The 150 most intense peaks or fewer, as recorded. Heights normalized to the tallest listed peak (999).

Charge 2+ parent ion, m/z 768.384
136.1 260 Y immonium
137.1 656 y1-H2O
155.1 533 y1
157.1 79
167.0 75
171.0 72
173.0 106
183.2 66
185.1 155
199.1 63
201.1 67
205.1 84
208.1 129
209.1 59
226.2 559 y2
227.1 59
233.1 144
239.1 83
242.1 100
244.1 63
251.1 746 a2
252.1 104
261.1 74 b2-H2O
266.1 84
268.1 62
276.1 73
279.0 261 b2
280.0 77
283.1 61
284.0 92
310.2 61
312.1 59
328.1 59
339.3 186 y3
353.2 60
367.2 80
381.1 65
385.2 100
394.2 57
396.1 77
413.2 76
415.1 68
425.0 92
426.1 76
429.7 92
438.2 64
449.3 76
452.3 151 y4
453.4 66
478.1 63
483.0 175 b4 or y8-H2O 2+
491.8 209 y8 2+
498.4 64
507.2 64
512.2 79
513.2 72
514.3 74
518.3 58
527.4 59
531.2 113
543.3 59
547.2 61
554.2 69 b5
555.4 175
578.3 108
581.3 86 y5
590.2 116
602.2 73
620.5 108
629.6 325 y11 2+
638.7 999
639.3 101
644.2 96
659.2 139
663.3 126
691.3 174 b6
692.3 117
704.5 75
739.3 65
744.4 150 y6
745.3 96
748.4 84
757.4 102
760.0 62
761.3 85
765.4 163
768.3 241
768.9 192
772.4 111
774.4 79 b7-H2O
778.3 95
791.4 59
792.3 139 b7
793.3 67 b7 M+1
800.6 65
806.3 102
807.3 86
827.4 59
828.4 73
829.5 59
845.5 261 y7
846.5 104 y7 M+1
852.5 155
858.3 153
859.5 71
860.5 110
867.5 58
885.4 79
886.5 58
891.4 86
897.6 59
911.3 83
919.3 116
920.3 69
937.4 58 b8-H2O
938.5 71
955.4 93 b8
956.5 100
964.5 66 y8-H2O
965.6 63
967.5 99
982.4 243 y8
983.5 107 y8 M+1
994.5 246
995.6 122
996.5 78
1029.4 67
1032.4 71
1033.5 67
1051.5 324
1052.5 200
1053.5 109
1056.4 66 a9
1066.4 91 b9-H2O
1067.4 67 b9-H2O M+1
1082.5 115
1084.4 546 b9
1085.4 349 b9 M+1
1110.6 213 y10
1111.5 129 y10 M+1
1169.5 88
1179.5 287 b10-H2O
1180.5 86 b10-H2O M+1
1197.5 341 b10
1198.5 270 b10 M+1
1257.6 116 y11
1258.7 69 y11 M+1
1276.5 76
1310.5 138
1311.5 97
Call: DYFGAHTYELLAK[Label:13C(6)15N(2)]
Confidence: high
Modifications: a heavy SILAC label on K13; Monoisotopic mass: 1534.7547 Da; Share of listed intensity explained: 43%; Neutral mass: 1534.753 Da; Order taken from the database: D1-Y2, G4-A5

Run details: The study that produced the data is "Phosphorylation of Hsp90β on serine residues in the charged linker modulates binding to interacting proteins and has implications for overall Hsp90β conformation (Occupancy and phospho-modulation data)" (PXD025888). The sample was sourced from Homo sapiens. The instrument used was Orbitrap Fusion. Fragment tolerance: 0.5 m/z.